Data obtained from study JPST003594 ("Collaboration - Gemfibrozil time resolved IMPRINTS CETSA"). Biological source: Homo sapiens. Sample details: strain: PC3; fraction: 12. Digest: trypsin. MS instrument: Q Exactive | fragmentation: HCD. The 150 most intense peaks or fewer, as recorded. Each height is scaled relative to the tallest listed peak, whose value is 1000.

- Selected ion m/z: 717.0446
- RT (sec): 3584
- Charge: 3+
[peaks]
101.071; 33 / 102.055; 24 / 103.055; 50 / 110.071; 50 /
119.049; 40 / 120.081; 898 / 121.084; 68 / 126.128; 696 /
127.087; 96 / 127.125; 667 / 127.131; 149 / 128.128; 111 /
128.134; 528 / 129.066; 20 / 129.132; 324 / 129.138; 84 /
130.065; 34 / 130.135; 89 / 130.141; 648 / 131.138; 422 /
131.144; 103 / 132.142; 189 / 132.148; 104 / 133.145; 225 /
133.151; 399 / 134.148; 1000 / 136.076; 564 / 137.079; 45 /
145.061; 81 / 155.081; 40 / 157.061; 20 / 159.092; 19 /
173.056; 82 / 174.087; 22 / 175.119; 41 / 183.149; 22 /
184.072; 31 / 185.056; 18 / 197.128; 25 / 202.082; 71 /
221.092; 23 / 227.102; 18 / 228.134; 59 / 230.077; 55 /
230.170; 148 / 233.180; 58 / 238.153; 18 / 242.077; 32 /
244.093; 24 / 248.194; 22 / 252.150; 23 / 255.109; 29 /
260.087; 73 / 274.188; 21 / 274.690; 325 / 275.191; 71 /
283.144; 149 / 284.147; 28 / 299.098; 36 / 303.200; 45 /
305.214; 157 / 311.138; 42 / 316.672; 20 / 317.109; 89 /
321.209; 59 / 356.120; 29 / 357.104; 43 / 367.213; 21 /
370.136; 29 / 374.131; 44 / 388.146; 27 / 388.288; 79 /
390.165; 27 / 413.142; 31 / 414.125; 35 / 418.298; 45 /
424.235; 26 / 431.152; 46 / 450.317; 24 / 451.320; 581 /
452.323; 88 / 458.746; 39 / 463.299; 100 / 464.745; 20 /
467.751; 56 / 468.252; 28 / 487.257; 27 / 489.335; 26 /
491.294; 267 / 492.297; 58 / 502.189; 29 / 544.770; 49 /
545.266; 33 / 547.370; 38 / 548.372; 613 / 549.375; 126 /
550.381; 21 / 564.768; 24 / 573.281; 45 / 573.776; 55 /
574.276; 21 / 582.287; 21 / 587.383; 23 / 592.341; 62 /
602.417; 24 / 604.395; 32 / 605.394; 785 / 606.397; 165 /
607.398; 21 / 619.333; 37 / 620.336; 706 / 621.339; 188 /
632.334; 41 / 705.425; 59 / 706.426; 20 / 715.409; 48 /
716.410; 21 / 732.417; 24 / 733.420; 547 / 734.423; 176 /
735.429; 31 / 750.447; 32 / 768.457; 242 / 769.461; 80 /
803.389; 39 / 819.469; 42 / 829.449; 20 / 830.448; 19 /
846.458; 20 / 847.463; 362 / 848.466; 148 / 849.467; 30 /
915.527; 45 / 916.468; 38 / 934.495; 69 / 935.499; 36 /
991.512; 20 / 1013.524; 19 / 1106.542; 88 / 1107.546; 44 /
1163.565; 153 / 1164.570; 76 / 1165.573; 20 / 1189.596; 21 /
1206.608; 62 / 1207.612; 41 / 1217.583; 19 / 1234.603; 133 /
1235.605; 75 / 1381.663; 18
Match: (tmtpro)-WELNSGDGAFYGPK(tmtpro)
Reliability: 0.99
Mods: a TMTpro tag on the N-terminus and a TMTpro tag on K14; Molecular formula: C87[13C]14H147N19[15N]4O28; Error: -0.8 ppm; Bonds covered: 13 of 13; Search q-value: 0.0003; Species: Homo sapiens; Observed mass: 2148.112 Da; Order taken from the database: none
Matched peaks: 451.32 = y1, 548.37 = y2, 274.69 = y2^2, 605.39 = y3, 303.20 = y3^2, 768.46 = y4, 915.53 = y5, 491.29 = b1, 620.34 = b2, 733.42 = b3, 847.46 = b4, 934.50 = b5, 991.51 = b6, 1106.54 = b7, 1163.57 = b8, 1234.60 = b9, 1381.66 = b10, 587.38 = y3-H2O, 750.45 = y4-H2O, 715.41 = b3-H2O, 829.45 = b4-H2O, 1217.58 = b9-NH3, 463.30 = a1, 592.34 = a2, 705.43 = a3, 819.47 = a4, 1206.61 = a9, 101.07 = GA-CO internal, 127.09 = GP-CO internal, 129.07 = GA internal, 145.06 = SG internal, 155.08 = GP internal, 173.06 = GD internal, 174.09 = NS-CO internal, 184.07 = NS-H2O internal, 202.08 = NS internal, 221.09 = YG internal, 228.13 = LN internal, 230.08 = GDG internal, 242.08 = SGD-H2O internal, 244.09 = DGA internal, 260.09 = SGD internal, 283.14 = FY-CO internal, 311.14 = FY internal, 317.11 = SGDG internal, 374.13 = NSGD internal, 102.06 = imm(E), 120.08 = imm(F), 136.08 = imm(Y), 159.09 = imm(W), 305.21 = cleaved tag, 126.13 = reporter ion, 127.13 = reporter ion, 127.13 = reporter ion, 128.13 = reporter ion, 128.13 = reporter ion, 129.13 = reporter ion, 129.14 = reporter ion, 130.14 = reporter ion, 130.14 = reporter ion, 131.14 = reporter ion, 131.14 = reporter ion, 132.14 = reporter ion, 132.15 = reporter ion, 133.15 = reporter ion, 133.15 = reporter ion, 134.15 = reporter ion, 121.08 = imm(F) M+1, 137.08 = imm(Y) M+1, 275.19 = y2^2 M+1, 284.15 = FY-CO internal M+1, 452.32 = y1 M+1, 492.30 = b1 M+1, 549.38 = y2 M+1, 550.38 = y2 M+2, 606.40 = y3 M+1, 607.40 = y3 M+2, 621.34 = b2 M+1, 706.43 = a3 M+1, 716.41 = b3-H2O M+1, 734.42 = b3 M+1, 735.43 = b3 M+2, 769.46 = y4 M+1, 830.45 = b4-H2O M+1, 848.47 = b4 M+1, 849.47 = b4 M+2, 935.50 = b5 M+1, 1107.55 = b7 M+1, 1164.57 = b8 M+1, 1165.57 = b8 M+2, 1207.61 = a9 M+1, 1235.61 = b9 M+1